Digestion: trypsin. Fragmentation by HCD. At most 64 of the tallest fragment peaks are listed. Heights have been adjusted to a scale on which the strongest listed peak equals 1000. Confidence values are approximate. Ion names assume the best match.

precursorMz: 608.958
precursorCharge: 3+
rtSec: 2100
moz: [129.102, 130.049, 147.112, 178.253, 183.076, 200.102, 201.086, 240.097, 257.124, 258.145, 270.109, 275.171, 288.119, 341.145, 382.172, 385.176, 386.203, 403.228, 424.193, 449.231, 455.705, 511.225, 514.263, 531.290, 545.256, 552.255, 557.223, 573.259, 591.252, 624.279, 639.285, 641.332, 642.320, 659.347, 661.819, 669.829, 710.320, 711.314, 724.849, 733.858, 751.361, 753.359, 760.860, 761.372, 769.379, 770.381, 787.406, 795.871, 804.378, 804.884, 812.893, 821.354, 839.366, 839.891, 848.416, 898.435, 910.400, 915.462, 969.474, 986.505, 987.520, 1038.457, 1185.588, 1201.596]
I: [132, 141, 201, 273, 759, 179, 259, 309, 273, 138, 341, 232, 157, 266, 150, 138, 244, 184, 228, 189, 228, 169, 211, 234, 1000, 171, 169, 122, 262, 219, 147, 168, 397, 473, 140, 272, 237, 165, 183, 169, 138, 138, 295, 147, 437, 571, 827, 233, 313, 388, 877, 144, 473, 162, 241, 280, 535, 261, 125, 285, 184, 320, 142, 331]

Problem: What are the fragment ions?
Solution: 147.112 y1 | 275.171 y2 | 403.228 y3 | 531.290 y4 | 659.347 y5 | 787.406 y6 | 915.462 y7 | 986.505 y8 | 1201.596 y10 | 669.829 y11²⁺ | 733.858 y12²⁺ | 769.379 y13²⁺ | 812.893 y14²⁺ | 848.416 y15²⁺ | 130.049 b1 | 201.086 b2 | 288.119 b3 | 624.279 b6 | 711.314 b7 | 839.366 b8 | 910.400 b9 | 455.705 b9²⁺ | 1038.457 b10 | 839.891 b15²⁺ | 129.102 y1-H2O | 258.145 y2-NH3 | 386.203 y3-NH3 | 514.263 y4-NH3 | 642.320 y5-NH3 | 770.381 y6-NH3 | 898.435 y7-NH3 | 969.474 y8-NH3 | 724.849 y12-H2O²⁺ | 760.860 y13-NH3²⁺ | 804.378 y14-NH3²⁺ | 183.076 b2-H2O | 270.109 b3-H2O | 341.145 b4-H2O | 821.354 b8-H2O | 511.225 b10-NH3²⁺ | 639.285 b12-NH3²⁺ | 200.102 int. AQ | 257.124 int. QQ | 424.193 int. SAQH | 804.884 y14-NH3²⁺ 13C

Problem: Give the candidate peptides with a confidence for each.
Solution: [Acetyl]-SASAQHSQAQQQQQQK, probability 0.99